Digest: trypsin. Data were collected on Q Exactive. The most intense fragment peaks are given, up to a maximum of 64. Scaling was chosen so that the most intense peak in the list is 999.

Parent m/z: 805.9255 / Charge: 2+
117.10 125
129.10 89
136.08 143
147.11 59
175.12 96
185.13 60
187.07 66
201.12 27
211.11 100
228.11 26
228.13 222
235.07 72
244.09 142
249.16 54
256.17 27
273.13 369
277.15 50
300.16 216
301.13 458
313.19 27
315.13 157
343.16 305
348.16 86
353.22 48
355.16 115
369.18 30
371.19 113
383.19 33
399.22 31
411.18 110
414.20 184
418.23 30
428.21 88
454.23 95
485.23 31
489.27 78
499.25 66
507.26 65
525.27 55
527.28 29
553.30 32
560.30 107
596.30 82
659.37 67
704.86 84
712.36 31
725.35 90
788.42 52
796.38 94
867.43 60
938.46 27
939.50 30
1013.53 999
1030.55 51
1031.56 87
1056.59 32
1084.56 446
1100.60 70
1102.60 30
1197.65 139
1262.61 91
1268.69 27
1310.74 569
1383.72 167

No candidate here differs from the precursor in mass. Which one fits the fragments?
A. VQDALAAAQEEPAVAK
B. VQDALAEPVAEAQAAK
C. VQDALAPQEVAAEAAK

Selected: C, VQDALAPQEVAAEAAK.

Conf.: 99%
Identified fragments: 147.11 y1, 418.23 y4, 489.27 y5, 560.30 y6, 659.37 y7, 788.42 y8, 1013.53 y10, 507.26 y10²⁺, 1084.56 y11, 1197.65 y12, 1268.69 y13, 1383.72 y14, 228.13 b2, 343.16 b3, 414.20 b4, 527.28 b5, 129.10 y1-H2O, 201.12 y2-NH3, 211.11 b2-NH3, 185.13 int. AL, 187.07 int. DA, 244.09 int. QD, 256.17 int. ALA, 300.16 int. DAL, 315.13 int. QDA, 353.22 int. ALAP, 355.16 int. PQE, 371.19 int. DALA, 428.21 int. QDAL, 454.23 int. PQEV, 525.27 int. PQEVA, 596.30 int. PQEVAA